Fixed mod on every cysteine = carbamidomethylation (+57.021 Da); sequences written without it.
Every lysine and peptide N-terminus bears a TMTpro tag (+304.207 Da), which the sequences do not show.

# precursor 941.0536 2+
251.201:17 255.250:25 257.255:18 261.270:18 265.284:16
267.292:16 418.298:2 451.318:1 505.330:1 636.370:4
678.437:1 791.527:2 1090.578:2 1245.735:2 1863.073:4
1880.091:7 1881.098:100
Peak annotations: 418.298: b1; 451.318: y1; 505.330: b2; 636.370: b3; 791.527: y4; 1090.578: b7; 1245.735: y8; 1881.098: prec
Top hit: ISMPEIDLNLK
Estimated confidence: fairly confident
Modified residues: only the fixed ones | Explained intensity: 48% | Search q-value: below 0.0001 | Precursor neutral mass: 1880.093 Da | Residues whose order the peaks leave open: P4-D7, L8-L10

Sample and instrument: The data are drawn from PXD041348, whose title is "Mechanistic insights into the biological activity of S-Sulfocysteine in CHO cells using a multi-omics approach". The sample was sourced from Cricetulus griseus. Recorded for this sample: run type: fraction series; strain: CHO-K1 GS; material: cells; extract: tryptic peptides, high pH reversed-phase fraction; fraction: fraction 3. The proteins had been digested by trypsin. Which instrument? timsTOF Pro.